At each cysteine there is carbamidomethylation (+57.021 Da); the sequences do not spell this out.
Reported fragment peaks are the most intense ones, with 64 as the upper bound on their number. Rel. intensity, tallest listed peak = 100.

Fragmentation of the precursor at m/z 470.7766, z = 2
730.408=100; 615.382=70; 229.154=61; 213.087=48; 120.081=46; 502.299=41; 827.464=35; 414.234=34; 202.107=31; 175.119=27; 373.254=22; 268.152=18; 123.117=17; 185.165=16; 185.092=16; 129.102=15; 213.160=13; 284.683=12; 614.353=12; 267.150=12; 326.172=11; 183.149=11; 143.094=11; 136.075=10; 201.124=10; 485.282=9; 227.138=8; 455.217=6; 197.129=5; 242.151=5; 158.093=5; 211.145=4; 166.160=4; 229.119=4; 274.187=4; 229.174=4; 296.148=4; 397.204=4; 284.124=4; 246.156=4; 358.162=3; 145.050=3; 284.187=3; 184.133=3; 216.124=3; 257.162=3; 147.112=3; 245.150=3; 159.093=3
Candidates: {"LPDIEVVR": 0.99}
Modifications: none
Chemical formula: C42H73N11O13
Error: -0.3 ppm
Share of listed intensity explained: 57%
Backbone bonds with an ion: 7 of 7
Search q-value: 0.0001
Labelled peaks: 175.119: y1, 274.187: y2, 373.254: y3, 502.299: y4, 615.382: y5, 730.408: y6, 827.464: y7, 414.234: y7++, 211.145: b2, 326.172: b3, 158.093: y1-NH3, 257.162: y2-NH3, 183.149: a2, 185.092: int. PD-CO, 201.124: int. DI-CO, 213.087: int. PD, 229.119: int. DI, 358.162: int. DIE, 455.217: int. PDIE

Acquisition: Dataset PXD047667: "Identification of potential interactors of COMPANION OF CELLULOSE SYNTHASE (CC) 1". Taxon: Arabidopsis thaliana. Conditions of this sample: material: seedlings; time: 10 days growth; medium: liquid half-strength Murashige and Skoog with 1% sucrose; extract: microsomal fraction, anti-GFP immunoprecipitation. Digest: trypsin. How were the spectra acquired? On Q Exactive HF, using HCD.